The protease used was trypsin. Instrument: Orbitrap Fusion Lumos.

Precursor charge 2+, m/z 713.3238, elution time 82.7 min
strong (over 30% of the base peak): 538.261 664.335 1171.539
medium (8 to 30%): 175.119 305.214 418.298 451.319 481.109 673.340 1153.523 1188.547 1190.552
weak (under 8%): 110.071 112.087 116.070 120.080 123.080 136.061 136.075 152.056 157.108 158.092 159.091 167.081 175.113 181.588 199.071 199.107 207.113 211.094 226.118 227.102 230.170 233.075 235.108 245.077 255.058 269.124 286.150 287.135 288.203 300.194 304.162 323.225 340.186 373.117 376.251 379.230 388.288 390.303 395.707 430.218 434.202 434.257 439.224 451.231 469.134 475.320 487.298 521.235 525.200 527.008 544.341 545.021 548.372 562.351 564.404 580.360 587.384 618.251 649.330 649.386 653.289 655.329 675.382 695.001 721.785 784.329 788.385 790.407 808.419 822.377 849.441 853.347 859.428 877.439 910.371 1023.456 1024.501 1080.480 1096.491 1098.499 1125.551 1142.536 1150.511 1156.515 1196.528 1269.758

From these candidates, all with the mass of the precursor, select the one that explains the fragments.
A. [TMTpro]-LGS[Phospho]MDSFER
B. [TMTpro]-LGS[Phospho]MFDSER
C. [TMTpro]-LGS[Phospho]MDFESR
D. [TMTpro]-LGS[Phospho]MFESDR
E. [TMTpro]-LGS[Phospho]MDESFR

It is A, [TMTpro]-LGS[Phospho]MDSFER.

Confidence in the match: 99%
Assignments: precursor-H3PO4^2 at 664.335, y4 at 538.261, y1 at 175.119, b1 at 418.298, whole tag at 305.214, b5-H3PO4 at 790.407, immonium F at 120.080, y8-H3PO4 at 910.371, b6-H3PO4 at 877.439, y6 at 784.329, b3-H3PO4 at 544.341, a1 at 390.303, y3 at 451.231, y2-NH3 at 287.135, b2 at 475.320, y1-NH3 at 158.092, y5 at 653.289, y2 at 304.162, b4-H3PO4 at 675.382, y3-NH3 at 434.202, y2-H2O at 286.150, immonium R-NH3 at 112.087, y4-NH3 at 521.235, y7-H3PO4 at 853.347, y1-H2O at 157.108, b7-H3PO4 at 1024.501